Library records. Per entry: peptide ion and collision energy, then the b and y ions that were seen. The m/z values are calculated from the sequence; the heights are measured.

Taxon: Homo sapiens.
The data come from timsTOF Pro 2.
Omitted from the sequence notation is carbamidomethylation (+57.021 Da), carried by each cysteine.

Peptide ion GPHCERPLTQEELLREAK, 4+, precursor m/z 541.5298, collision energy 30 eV
-----
  (218.150, 44.17) y2
  (292.140, 20.48) b3
  (365.235, 42.58) y6^2
  (369.161, 42.97) b6^2
  (429.756, 69.48) y7^2
  (452.171, 49.00) b4
  (474.229, 56.20) b8^2
  (503.294, 48.58) y4
  (524.753, 100.00) b9^2
  (558.306, 37.35) y9^2
  (581.214, 57.81) b5
  (588.783, 62.65) b10^2
  (616.378, 34.55) y5
  (653.304, 49.00) b11^2
  (665.372, 40.55) y11^2
  (713.899, 47.39) y12^2
  (717.825, 41.36) b12^2
  (729.462, 27.71) y6
  (856.471, 34.94) y14^2
  (858.504, 42.16) y7
  (936.486, 43.38) y15^2
  (987.547, 19.68) y8
  (1048.499, 19.27) b9
-----

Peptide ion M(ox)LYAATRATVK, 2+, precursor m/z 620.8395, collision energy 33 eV
-----
  (261.127, 66.94) b2
  (418.266, 43.75) y4
  (424.190, 58.06) b3
  (574.367, 68.75) y5
  (675.415, 68.75) y6
  (746.452, 82.13) y7
  (817.489, 100.00) y8
  (894.450, 68.75) b8
  (980.552, 71.44) y9
  (995.498, 58.94) b9
  (1093.636, 33.94) y10
  (1094.566, 67.87) b10
-----

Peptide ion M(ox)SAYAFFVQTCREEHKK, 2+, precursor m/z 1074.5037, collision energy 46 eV
-----
  (412.267, 96.58) y3
  (540.212, 88.62) b5
  (933.417, 71.58) b8
  (1087.531, 45.46) y8
  (1215.590, 100.00) y9
  (1314.658, 82.96) y10
  (1461.727, 28.42) y11
-----

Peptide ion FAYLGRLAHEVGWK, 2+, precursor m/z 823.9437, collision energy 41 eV
-----
  (333.192, 26.15) y2
  (382.176, 46.85) b3
  (390.214, 91.11) y3
  (489.282, 100.00) y4
  (552.282, 26.15) b5
  (618.325, 60.64) y5
  (708.383, 27.88) b6
  (755.383, 38.21) y6
  (821.467, 29.88) b7
  (826.421, 12.35) y7
  (892.504, 27.59) b8
  (939.505, 18.97) y8
  (1029.563, 50.29) b9
  (1095.606, 25.00) y9
  (1152.627, 31.88) y10
  (1158.605, 33.33) b10
  (1257.674, 52.29) b11
  (1265.711, 18.97) y11
  (1314.695, 21.56) b12
  (1428.775, 13.22) y12
  (1499.812, 29.59) y13
-----

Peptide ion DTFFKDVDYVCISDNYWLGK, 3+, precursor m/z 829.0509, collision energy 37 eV
-----
  (204.134, 63.57) y2
  (317.218, 45.17) y3
  (364.150, 42.99) b3
  (503.298, 26.32) y4
  (511.219, 45.61) b4
  (548.277, 53.52) y9^2
  (566.253, 58.79) b9^2
  (615.787, 51.32) b10^2
  (628.292, 66.65) y10^2
  (639.314, 35.08) b5
  (666.361, 46.48) y5
  (677.827, 48.68) y11^2
  (754.341, 38.60) b6
  (780.404, 19.74) y6
  (795.861, 78.08) b13^2
  (853.409, 4.82) b7
  (895.431, 54.83) y7
  (968.436, 51.32) b8
  (982.463, 100.00) y8
  (991.927, 52.20) b16^2
  (1061.501, 39.92) y17^2
  (1095.547, 49.56) y9
  (1131.499, 44.29) b9
  (1141.509, 34.64) b18^2
  (1185.559, 39.04) y19^2
  (1230.568, 30.27) b10
  (1255.578, 50.88) y10
  (1354.646, 58.35) y11
  (1390.598, 5.26) b11
  (1503.682, 27.64) b12
-----

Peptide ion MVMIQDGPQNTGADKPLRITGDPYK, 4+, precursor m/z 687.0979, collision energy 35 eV
-----
  (231.116, 44.04) b2
  (290.142, 4.41) y5^2
  (310.176, 38.77) y2
  (362.157, 51.12) b3
  (407.229, 100.00) y3
  (475.241, 33.03) b4
  (579.277, 14.10) y5
  (580.327, 71.39) y10^2
  (644.375, 61.67) y11^2
  (701.888, 41.41) y12^2
  (737.407, 47.14) y13^2
  (765.917, 63.43) y14^2
  (775.348, 49.78) b7
  (793.409, 19.38) y7
  (816.441, 43.60) y15^2
  (873.463, 66.50) y16^2
  (937.492, 40.09) y17^2
  (986.018, 34.35) y18^2
  (1014.529, 27.76) y19^2
  (1072.043, 18.95) y20^2
  (1136.072, 44.48) y21^2
  (1159.647, 38.77) y10
  (1192.614, 46.70) y22^2
  (1258.134, 42.72) y23^2
  (1287.742, 11.90) y11
-----

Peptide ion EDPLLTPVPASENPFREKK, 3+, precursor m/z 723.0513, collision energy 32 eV
-----
  (245.077, 33.23) b2
  (275.208, 20.18) y2
  (342.130, 35.30) b3
  (455.214, 57.57) b4
  (568.298, 29.08) b5
  (651.844, 29.98) y11^2
  (669.345, 23.44) b6
  (701.378, 16.61) y12^2
  (749.904, 78.03) y13^2
  (800.428, 100.00) y14^2
  (804.473, 11.57) y6
  (856.970, 39.16) y15^2
  (865.467, 27.91) b8
  (913.512, 21.36) y16^2
  (918.516, 23.74) y7
  (962.039, 71.53) y17^2
  (962.519, 62.89) b9
  (1249.631, 16.92) b12
  (1302.680, 32.35) y11
-----

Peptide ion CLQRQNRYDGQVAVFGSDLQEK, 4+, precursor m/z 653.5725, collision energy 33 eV
-----
  (276.155, 22.92) y2
  (404.214, 19.36) y3
  (462.227, 34.64) y8^2
  (511.761, 22.07) y9^2
  (517.298, 33.45) y4
  (560.277, 23.43) b8^2
  (617.791, 13.92) b9^2
  (632.325, 6.62) y5
  (646.302, 34.81) b10^2
  (710.331, 77.59) b11^2
  (719.357, 28.52) y6
  (746.868, 26.32) y14^2
  (759.865, 22.58) b12^2
  (776.378, 62.99) y7
  (795.384, 100.00) b13^2
  (844.918, 52.78) b14^2
  (906.450, 3.56) y16^2
  (918.452, 14.43) b15^2
  (923.447, 53.32) y8
  (946.963, 12.05) b16^2
  (1022.515, 10.86) y9
  (1047.992, 12.73) b18^2
  (1093.552, 28.00) y10
-----

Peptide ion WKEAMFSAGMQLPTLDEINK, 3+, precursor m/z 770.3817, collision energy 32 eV
-----
  (465.251, 54.49) y8^2
  (503.282, 76.95) y4
  (504.734, 90.43) b9^2
  (515.261, 40.45) b4
  (521.793, 48.32) y9^2
  (570.254, 94.38) b10^2
  (618.309, 33.72) y5
  (634.284, 84.81) b11^2
  (651.342, 79.20) y11^2
  (690.826, 65.19) b12^2
  (731.393, 54.49) y6
  (793.370, 35.40) b6
  (832.441, 27.54) y7
  (880.402, 28.10) b7
  (903.931, 34.28) b16^2
  (929.494, 100.00) y8
  (951.439, 34.84) b8
  (997.982, 78.66) y18^2
  (1008.461, 45.51) b9
  (1042.578, 54.49) y9
  (1082.016, 46.63) b19^2
  (1139.501, 50.00) b10
  (1170.636, 16.86) y10
  (1380.644, 5.62) b12
-----

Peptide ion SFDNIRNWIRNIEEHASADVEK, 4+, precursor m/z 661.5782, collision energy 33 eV
-----
  (350.135, 18.54) b3
  (375.224, 16.30) y3
  (428.712, 17.60) y8^2
  (490.251, 22.09) y4
  (493.233, 80.91) y9^2
  (561.288, 20.41) y5
  (648.320, 38.57) y6
  (651.839, 26.59) b10^2
  (719.357, 24.54) y7
  (765.402, 47.19) b12^2
  (829.924, 36.69) b13^2
  (847.406, 7.68) b7
  (856.416, 18.73) y8
  (894.445, 100.00) b14^2
  (962.974, 18.35) b15^2
  (985.458, 6.18) y9
  (998.493, 9.74) b16^2
  (1033.485, 10.30) b8
  (1077.527, 26.78) b18^2
  (1114.501, 10.86) y10
  (1135.041, 24.34) b19^2
  (1146.569, 12.55) b9
  (1184.575, 16.66) b20^2
-----

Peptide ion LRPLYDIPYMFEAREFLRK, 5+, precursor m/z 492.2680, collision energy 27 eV
-----
  (270.192, 65.23) b2
  (367.245, 25.54) b3
  (480.329, 68.80) b4
  (598.333, 68.80) y9^2
  (663.853, 66.65) y10^2
  (745.385, 100.00) y11^2
  (758.420, 71.63) b6
  (793.911, 87.26) y12^2
  (871.504, 53.17) b7
-----